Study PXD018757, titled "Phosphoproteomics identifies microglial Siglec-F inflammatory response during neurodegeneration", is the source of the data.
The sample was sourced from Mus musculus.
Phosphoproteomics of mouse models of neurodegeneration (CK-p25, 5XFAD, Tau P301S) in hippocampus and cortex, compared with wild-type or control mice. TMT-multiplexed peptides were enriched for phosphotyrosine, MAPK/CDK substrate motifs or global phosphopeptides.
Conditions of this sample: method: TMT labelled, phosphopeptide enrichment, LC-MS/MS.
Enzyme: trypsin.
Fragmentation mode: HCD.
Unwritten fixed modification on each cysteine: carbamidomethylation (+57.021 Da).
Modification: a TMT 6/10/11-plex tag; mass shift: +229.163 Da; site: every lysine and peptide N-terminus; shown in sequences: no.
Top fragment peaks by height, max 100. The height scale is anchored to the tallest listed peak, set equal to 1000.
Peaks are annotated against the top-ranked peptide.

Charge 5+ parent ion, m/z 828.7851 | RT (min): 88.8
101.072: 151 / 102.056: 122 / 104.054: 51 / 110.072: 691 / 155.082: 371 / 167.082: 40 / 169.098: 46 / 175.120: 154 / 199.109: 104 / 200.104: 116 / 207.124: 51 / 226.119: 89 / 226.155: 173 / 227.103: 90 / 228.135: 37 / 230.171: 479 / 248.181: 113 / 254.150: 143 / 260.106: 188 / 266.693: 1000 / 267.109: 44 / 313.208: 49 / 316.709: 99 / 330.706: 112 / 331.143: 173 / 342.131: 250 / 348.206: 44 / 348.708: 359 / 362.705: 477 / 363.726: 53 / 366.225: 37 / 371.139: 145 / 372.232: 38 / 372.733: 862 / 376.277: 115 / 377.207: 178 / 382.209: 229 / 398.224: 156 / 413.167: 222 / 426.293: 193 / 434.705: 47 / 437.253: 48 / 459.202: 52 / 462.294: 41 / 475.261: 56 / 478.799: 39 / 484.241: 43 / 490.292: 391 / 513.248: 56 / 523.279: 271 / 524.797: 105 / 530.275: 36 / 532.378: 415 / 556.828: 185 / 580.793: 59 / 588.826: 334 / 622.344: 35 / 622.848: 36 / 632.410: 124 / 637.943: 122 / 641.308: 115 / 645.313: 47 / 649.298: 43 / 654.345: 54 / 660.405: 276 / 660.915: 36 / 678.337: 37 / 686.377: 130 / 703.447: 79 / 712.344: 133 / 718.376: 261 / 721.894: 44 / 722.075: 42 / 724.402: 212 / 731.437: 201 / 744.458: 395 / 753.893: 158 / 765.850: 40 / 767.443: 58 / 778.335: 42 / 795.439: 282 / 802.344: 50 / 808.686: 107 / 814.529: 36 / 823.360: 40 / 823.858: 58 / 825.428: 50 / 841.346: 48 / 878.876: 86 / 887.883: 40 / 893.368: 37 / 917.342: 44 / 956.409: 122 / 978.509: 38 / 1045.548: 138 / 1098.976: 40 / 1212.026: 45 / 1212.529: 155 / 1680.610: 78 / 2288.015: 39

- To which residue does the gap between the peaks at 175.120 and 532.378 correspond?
  Difference 357.258, in line with lysine (K) with a TMT 6/10/11-plex tag (residue mass 357.258).

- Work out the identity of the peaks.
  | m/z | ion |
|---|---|
| 266.693 | y2++ |
| 372.733 | y4++ |
| 110.072 | immonium H |
| 230.171 | cleaved tag |
| 362.705 | b4++ |
| 532.378 | y2 |
| 744.458 | y4 |
| 490.292 | b2 |
| 155.082 | int(PG) |
| 588.826 | b9++ |
| 795.439 | b5 |
| 660.405 | b4-CH4SO |
| 523.279 | y7++ |
| 718.376 | b11++ |
| 342.131 | int(PED) |
| 382.209 | int(PGVQ) |
| 413.167 | int(PEDA) |
| 724.402 | b4 |
| 731.437 | b5-CH4SO |
| 426.293 | b2-CH4SO |
| 260.106 | int(QM) |
| 377.207 | b1 |
| 331.143 | int(MQA) |
| 753.893 | b12++ |
| 398.224 | b5++ |
| 175.120 | y1 |
| 101.072 | immonium Q |
| 254.150 | int(PGV) |
| 1045.548 | y7 |
| 102.056 | immonium E |
| 956.409 | y15-H3PO4++ |
| 200.104 | int(QA) |
| 641.308 | int(PGVQMQ) |
| 524.797 | b8++ |
| 199.109 | int(PE-CO) |
| 227.103 | int(PE) |
| 226.119 | int(APG) |
| 580.793 | y8++ |
| 767.443 | a5 |
| 823.858 | y13-H3PO4++ isotope |
| 475.261 | b7++ |
| 513.248 | int(PGVQM) |
| 654.345 | b10++ |
| 363.726 | y4-H2O++ |
| 459.202 | int(QMQA) |
| 104.054 | immonium M |
| 645.313 | y9++ |
| 169.098 | int(AP) |
| 1212.026 | y20-H3PO4++ |
| 267.109 | int(HE) |
| 348.206 | int(LPH) |
| 649.298 | int(PEDAVH) |
| 462.294 | a2 |
| 765.850 | y12-H3PO4++ |
| 1098.976 | y18-H3PO4++ |
| 823.360 | y13-H3PO4++ |
| 887.883 | y14-H3PO4++ |
| 228.135 | int(VQ) |

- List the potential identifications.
  M[+15.9949]LPHAPGVQMQAIPEDAVHEDS[+79.9663]GDEDGEDPDKR
Assignment confidence: firm, 99%
Next best: nothing close

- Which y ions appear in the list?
  y1, y2, y4, y7, y8 and y9.

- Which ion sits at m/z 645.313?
  Ion y9++ is the peak at m/z 645.313: the last 9 residues (EDGEDPDKR), charge 2+.

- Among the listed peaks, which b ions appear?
  b1, b2, b4, b5, b7, b8, b9, b10, b11 and b12.